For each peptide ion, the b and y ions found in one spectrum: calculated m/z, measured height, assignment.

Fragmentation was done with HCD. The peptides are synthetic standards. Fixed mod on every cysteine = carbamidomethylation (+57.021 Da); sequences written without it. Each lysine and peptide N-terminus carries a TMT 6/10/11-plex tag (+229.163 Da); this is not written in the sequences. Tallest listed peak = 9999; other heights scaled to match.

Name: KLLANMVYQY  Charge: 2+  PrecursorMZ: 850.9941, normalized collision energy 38
499.842|9999 <b5 2+>
565.362|6801 <b6 2+>
614.896|2800 <b7 2+>
998.676|1800 <b5>
1129.717|1100 <b6>
587.428|900 <b1>
700.512|600 <b2>
813.596|600 <b3>
696.428|500 <b8 2+>
884.633|500 <b4>
1228.785|500 <b7>
182.081|300 <y1>
310.140|300 <y2>

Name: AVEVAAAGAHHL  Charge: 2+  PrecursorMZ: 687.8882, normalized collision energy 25
622.341|9999 <b11 2+>
269.161|5698 <y2>
553.811|5297 <b10 2+>
1106.616|2800 <b10>
969.557|2300 <b9>
406.220|1400 <y3>
699.424|800 <b5>
534.278|700 <y5>
628.387|700 <b4>
770.461|700 <b6>
898.520|700 <b8>
529.318|600 <b3>
301.207|500 <b1>
605.315|500 <y6>
841.498|500 <b7>
400.276|400 <b2>
676.353|300 <y7>
846.458|300 <y9>
975.501|300 <y10>
747.390|200 <y8>

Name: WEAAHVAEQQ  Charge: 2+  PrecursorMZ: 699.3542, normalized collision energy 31
412.716|9999 <b5 2+>
562.290|5898 <b8 2+>
462.250|4399 <b6 2+>
497.769|4299 <b7 2+>
687.366|3999 <b4>
626.320|3701 <b9 2+>
824.425|3100 <b5>
923.494|1800 <b6>
275.135|1200 <y2>
147.076|1000 <y1>
994.531|1000 <b7>
616.329|800 <b3>
1123.573|800 <b8>
545.292|600 <b2>
475.215|500 <y4>
404.178|300 <y3>
416.250|300 <b1>
574.283|300 <y5>
711.342|300 <y6>

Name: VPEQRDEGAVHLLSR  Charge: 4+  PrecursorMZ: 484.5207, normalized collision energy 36
606.315|9999 <b9 2+>
655.849|9799 <b10 2+>
488.319|9599 <y4>
375.235|6201 <y3>
313.193|4299 <y5 2+>
329.239|3601 <b1>
625.378|3000 <y5>
570.796|2800 <b8 2+>
555.334|2099 <b3>
175.119|1999 <y1>
262.151|1300 <y2>
460.916|1000 <y12 3+>
542.285|1000 <b7 2+>
724.378|1000 <b11 2+>
803.918|1000 <y14 2+>
1211.622|1000 <b9>
477.764|700 <b6 2+>
483.255|700 <b11 3+>
536.281|600 <y14 3+>
420.250|300 <b5 2+>
1310.690|300 <b10>
362.727|200 <y6 2+>
426.756|200 <y8 2+>
491.277|200 <y9 2+>
548.791|200 <y10 2+>
683.393|200 <b4>
690.871|200 <y12 2+>
426.291|100 <b2>
520.949|100 <b12 3+>
852.505|100 <y8>

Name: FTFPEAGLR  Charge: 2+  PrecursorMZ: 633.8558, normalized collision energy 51
175.119|9999 <y1>
478.286|7099 <b2>
377.239|6201 <b1>
416.262|3601 <y4>
642.357|1300 <y6>
851.450|1100 <b5>
345.224|600 <y3>
288.203|500 <y2>
789.425|400 <y7>
545.304|300 <y5>
890.473|200 <y8>
922.487|200 <b6>

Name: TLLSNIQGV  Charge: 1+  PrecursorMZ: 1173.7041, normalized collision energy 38
444.302|9999 <b2>
331.218|8197 <b1>
758.461|7402 <b5>
557.386|5698 <b3>
644.418|5497 <b4>
871.545|1800 <b6>
999.604|700 <b7>

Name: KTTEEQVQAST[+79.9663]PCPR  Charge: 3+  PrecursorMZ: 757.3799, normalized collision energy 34
529.255|9999 <y4>
588.337|8700 <b6 2+>
701.901|6401 <b8 2+>
637.871|6201 <b7 2+>
737.419|4099 <b9 2+>
524.308|3000 <b5 2+>
272.172|1999 <y2>
459.787|1700 <b4 2+>
175.119|1000 <y1>
1175.667|800 <b6>
1274.736|700 <b7>
1047.609|600 <b5>
395.265|500 <b3 2+>
587.428|500 <b1>
294.218|400 <b1 2+>
780.935|400 <b10 2+>
344.742|300 <b2 2+>
918.566|300 <b4>